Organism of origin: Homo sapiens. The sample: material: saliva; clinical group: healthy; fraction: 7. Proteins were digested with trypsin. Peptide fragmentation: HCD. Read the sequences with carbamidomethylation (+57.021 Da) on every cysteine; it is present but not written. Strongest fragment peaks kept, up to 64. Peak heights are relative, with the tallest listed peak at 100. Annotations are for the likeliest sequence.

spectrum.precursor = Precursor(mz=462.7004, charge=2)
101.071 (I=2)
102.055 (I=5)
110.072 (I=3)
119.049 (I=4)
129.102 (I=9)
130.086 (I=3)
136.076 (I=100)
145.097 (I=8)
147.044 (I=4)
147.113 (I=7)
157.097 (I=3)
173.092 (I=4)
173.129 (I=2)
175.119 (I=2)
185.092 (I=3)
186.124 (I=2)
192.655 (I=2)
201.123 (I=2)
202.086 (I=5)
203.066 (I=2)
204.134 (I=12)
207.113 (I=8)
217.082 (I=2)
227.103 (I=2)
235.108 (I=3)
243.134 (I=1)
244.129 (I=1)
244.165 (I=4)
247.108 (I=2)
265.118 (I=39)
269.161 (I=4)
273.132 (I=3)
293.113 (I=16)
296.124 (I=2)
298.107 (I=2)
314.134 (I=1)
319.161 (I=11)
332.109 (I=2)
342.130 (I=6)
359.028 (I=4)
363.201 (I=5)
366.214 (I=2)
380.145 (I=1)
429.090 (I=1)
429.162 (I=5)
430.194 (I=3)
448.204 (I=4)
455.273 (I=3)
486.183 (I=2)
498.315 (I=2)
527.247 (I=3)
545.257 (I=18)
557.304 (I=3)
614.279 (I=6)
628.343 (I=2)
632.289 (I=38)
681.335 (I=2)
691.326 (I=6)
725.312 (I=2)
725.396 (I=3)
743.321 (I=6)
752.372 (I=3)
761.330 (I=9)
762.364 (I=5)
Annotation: {"136.076": "imm. Y", "265.118": "a2", "632.289": "y6", "545.257": "y5", "293.113": "b2", "204.134": "y2", "319.161": "y3", "129.102": "y1-H2O", "761.330": "y7", "147.113": "y1", "342.130": "PEN(+0.98) internal", "743.321": "y7-H2O", "614.279": "y6-H2O", "102.055": "imm. E", "429.162": "SPEN(+0.98) internal", "448.204": "y4", "273.132": "y5++", "130.086": "y1-NH3", "185.092": "SP internal", "527.247": "y5-H2O", "430.194": "y4-H2O", "157.097": "SP-CO internal", "227.103": "PE internal", "186.124": "y2-H2O", "217.082": "ES internal", "296.124": "ESP-H2O internal", "314.134": "ESP internal", "380.145": "b3"}
Rank 1: YESPEN(+0.98)GK
Assignment confidence: 0.99
Mods: deamidation on N6 | Chemical formula: C39H57N9O17 | Mass error: -1.1 ppm | Share of listed intensity explained: 74% | Backbone bonds with an ion: 7 of 7 | Protein: Myeloid cell nuclear differentiation antigen (MNDA, P41218) | Residues: 225-232 | Taxon: Homo sapiens | Order taken from the database: none